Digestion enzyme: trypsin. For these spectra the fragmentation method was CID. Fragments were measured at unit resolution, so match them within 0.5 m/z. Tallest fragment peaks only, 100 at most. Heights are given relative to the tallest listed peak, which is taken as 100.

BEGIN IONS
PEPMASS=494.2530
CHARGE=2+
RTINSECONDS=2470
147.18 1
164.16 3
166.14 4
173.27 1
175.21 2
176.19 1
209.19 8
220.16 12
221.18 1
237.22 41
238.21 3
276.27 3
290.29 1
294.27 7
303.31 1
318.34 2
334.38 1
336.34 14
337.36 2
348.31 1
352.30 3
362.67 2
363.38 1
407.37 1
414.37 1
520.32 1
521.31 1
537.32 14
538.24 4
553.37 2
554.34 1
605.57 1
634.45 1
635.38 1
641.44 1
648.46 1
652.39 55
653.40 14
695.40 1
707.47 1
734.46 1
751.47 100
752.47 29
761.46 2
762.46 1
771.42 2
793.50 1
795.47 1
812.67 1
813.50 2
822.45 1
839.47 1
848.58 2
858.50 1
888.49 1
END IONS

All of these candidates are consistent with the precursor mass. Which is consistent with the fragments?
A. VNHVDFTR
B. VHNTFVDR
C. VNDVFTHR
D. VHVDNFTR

Which one? D, VHVDNFTR.

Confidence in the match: secure
Explained peaks:
175.21: y_1 +R
276.27: y_2 +T
537.32: y_4 +NF
652.39: y_5 +D
751.47: y_6 +V
237.22: b_2 +VH
336.34: b_3 +V
220.16: b_2-NH3
318.34: b_3-H2O
209.19: a_2
538.24: y_4 iso1
653.40: y_5 iso1
752.47: y_6 iso1